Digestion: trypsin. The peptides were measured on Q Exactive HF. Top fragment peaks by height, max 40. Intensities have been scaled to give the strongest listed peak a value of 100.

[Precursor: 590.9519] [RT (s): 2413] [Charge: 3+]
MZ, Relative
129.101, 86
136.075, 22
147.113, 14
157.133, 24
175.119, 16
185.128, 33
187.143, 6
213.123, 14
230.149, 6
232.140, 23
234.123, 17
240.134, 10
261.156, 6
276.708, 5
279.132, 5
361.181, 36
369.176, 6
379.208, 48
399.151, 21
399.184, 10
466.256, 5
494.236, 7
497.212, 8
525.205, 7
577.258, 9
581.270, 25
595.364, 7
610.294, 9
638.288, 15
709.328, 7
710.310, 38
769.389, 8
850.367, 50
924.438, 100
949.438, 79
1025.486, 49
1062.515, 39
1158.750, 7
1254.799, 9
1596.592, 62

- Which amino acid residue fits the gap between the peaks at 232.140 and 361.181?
  The match is glutamate (E): gap 129.041, residue mass 129.043.

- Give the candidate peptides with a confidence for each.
  IASGQDHLVC[+57.0215]LTDEGR (almost certain, 99%)

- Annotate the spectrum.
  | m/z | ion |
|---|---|
| 175.119 | y1 |
| 232.140 | y2 |
| 361.181 | y3 |
| 577.258 | y5 |
| 850.367 | y7 |
| 949.438 | y8 |
| 1062.515 | y9 |
| 185.128 | b2 |
| 709.328 | b7 |
| 157.133 | a2 |
| 494.236 | int(QDHL) |

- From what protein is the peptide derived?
  Regulator of chromosome condensation, putative (G4LZG8), residues 278 to 293.

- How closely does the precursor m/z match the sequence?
  Calc. m/z 590.9528, error -1.6 ppm.

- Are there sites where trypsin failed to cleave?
  None.

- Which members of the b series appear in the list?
  b2 and b7.